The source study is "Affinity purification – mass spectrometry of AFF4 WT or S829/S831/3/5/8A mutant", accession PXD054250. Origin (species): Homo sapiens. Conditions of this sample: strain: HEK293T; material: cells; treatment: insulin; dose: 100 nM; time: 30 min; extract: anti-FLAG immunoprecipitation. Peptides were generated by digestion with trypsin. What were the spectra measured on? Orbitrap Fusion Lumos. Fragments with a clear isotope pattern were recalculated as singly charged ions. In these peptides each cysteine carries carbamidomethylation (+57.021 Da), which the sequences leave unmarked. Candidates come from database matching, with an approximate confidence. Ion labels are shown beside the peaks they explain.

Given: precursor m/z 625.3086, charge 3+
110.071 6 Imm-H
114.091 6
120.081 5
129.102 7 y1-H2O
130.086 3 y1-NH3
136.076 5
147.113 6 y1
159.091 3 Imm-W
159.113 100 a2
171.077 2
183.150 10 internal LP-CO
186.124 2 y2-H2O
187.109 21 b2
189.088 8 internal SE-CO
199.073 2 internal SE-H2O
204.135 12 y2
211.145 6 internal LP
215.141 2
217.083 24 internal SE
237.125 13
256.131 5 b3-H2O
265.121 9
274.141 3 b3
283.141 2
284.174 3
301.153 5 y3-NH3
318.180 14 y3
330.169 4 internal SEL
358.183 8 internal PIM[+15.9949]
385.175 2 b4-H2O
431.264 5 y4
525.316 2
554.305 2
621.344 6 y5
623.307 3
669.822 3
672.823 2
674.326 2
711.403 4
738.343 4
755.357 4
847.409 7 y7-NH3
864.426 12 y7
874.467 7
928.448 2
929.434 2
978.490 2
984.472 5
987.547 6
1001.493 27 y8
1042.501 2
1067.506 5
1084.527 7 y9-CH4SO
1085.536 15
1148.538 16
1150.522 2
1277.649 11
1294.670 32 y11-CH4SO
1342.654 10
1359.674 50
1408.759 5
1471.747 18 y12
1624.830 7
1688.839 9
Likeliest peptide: SVSELPIM[+15.9949]HQDW[+3.9949]LNGK
Confidence: more likely than not, 70%
Could also be: SVSELP[+15.9949]IMHQDW[+3.9949]LNGK (less likely, 20%)
Observed mass: 1872.904 Da